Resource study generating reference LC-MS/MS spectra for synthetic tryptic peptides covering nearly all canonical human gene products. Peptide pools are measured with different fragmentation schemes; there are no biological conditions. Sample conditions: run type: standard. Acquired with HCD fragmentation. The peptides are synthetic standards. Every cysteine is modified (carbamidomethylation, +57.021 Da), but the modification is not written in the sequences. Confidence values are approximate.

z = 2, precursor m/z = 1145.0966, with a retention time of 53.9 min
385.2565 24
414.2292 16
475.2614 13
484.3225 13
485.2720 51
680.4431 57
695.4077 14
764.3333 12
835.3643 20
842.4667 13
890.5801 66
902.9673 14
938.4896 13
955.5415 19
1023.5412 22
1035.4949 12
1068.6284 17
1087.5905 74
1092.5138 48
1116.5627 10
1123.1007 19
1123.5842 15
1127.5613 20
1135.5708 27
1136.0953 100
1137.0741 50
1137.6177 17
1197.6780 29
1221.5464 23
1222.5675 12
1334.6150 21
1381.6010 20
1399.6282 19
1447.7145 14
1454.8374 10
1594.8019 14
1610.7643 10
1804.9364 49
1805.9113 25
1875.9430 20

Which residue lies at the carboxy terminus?
Arginine, R.

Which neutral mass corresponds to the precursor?
From (m/z − 1.00728) × 2 we get 2288.179 Da.

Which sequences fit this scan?
1. DKGIAPIFLLEGSLACEGGSVR - near certain, 99%

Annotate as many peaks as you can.
y5 at 475.2614; y7 at 764.3333; y8 at 835.3643; y10 at 1035.4949; y11 at 1092.5138; y12 at 1221.5464; y13 at 1334.6150; y14 at 1447.7145; y15 at 1594.8019; y17 at 1804.9364; y17 2+ at 902.9673; y18 at 1875.9430; y18 2+ at 938.4896; y20 2+ at 1023.5412; y21 2+ at 1087.5905; b4 at 414.2292; b5 at 485.2720; b7 at 695.4077; b8 at 842.4667; b10 at 1068.6284; b11 at 1197.6780; b14 at 1454.8374; precursor-H2O 2+ at 1136.0953

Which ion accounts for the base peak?
m/z 1136.0953, ion precursor-H2O 2+, the whole peptide after loss of water.

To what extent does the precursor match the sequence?
The m/z should be 1145.0990 in theory, so the error is -2.1 ppm.